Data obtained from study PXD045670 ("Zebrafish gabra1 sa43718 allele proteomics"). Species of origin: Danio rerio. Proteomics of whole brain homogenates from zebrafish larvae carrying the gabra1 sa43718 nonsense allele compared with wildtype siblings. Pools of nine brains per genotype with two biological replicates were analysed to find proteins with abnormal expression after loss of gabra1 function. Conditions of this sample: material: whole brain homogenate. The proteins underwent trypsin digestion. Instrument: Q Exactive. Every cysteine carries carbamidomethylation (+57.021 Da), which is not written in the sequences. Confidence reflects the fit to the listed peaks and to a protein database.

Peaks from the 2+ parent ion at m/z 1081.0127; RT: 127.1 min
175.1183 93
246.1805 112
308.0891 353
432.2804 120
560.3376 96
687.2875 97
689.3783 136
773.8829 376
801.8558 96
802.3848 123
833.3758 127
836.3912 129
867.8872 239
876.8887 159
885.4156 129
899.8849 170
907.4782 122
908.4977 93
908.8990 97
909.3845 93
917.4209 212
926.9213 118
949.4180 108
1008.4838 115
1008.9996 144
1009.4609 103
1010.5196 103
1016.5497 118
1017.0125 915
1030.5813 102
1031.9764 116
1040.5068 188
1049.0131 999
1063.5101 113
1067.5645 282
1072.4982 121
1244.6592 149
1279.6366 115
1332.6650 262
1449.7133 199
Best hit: RM(ox)EQEHM(ox)VNWVEQSVVK, 90%
Mods: oxidation on M2 and oxidation on M7; Calculated monoisotopic mass: 2160.0092 Da; Source protein: ATP synthase subunit b (atp5pb, Q5XJJ3); Neutral mass: 2160.011 Da
Fragment annotation: y2 +VK (246.1805) | y4 +SV (432.2804) | y5 +Q (560.3376) | y6 +E (689.3783) | b10 2+ (687.2875) | b14-H2O 2+ (899.8849) | b15-H2O 2+ (949.4180) | parent-CH4SO 2+ (1049.0131) | parent-NH3 2+ (1072.4982)